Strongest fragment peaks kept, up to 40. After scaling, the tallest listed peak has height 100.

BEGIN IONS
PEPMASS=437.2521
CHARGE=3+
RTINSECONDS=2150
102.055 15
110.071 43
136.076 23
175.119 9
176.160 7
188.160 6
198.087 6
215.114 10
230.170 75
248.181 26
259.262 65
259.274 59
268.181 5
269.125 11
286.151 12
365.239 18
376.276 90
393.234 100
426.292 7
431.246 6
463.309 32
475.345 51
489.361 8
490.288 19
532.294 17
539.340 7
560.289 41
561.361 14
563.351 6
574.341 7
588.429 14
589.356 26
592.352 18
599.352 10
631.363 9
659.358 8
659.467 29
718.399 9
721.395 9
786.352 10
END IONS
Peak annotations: 376.276 -> y1 +K(+229.16), 463.309 -> y2 +S, 592.352 -> y3 +E, 721.395 -> y4 +E, 393.234 -> b1 +(+229.16)-Y, 490.288 -> b2 +P, 589.356 -> b3 +V, 718.399 -> b4 +E, 574.341 -> y3-H2O, 365.239 -> a1, 561.361 -> a3, 431.246 -> parent-H2O+++, 102.055 -> immonium E, 136.076 -> immonium Y, 230.170 -> intact tag
Peptide candidates:
#1 (+229.16)-YPVEESK(+229.16) [99%]
Modified residues: a TMT 6/10/11-plex tag on the N-terminus and a TMT 6/10/11-plex tag on K7; Formula: C54[13C]8H98N10[15N]2O18; Theoretical neutral mass: 1308.7331 Da; Mass error: +1.0 ppm; Backbone bonds with an ion: 6 of 6; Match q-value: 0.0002; Precursor neutral mass: 1308.734 Da

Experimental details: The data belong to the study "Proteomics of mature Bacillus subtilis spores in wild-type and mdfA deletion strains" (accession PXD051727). The sample was sourced from Bacillus subtilis PY79. Cleaved with trypsin. Instrument for these spectra: Orbitrap Fusion.